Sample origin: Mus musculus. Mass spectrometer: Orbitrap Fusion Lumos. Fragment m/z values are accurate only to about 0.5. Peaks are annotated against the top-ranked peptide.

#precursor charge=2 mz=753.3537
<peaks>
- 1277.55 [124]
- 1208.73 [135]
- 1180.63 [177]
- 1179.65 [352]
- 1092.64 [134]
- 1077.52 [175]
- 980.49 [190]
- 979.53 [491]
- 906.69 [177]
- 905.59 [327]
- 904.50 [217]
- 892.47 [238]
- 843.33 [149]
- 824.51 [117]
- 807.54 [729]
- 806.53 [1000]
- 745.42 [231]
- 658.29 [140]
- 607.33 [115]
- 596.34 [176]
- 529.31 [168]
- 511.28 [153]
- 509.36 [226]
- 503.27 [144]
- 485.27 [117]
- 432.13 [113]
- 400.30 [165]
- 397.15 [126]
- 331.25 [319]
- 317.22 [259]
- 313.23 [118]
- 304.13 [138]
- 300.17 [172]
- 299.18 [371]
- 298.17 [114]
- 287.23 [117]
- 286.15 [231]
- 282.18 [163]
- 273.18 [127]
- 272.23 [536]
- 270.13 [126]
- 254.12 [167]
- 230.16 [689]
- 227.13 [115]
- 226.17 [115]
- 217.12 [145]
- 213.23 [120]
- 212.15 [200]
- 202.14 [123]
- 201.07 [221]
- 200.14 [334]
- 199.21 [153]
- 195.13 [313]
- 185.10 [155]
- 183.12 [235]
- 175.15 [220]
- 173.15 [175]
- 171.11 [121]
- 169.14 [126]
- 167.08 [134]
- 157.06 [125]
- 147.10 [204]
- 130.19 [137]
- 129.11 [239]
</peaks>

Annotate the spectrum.
175.15 [y1], 272.23 [y2], 607.33 [y5], 904.50 [y8], 200.14 [b2], 287.23 [b3], 503.27 [b5], 157.06 [y1-H2O], 254.12 [y2-H2O], 509.36 [y5-H3PO4], 596.34 [y6-H3PO4], 806.53 [y8-H3PO4], 905.59 [y9-H3PO4], 1208.73 [y12-H3PO4], 183.12 [b2-NH3], 270.13 [b3-NH3], 485.27 [b5-H2O], 979.53 [b10-NH3], 906.69 [y9-H3PO4 M+1], 980.49 [b10-NH3 M+1]

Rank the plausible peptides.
{"AQSSEVPLSPAS[+79.9663]PR": "very high"}

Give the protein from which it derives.
Serine/threonine-protein kinase WNK3 (Wnk3, Q80XP9), residues 1542 to 1555.

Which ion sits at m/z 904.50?
mz=904.50; ion=y8; description=the last 8 residues (PLSPASPR), charge 1+

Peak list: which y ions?
y1, y2, y5 and y8.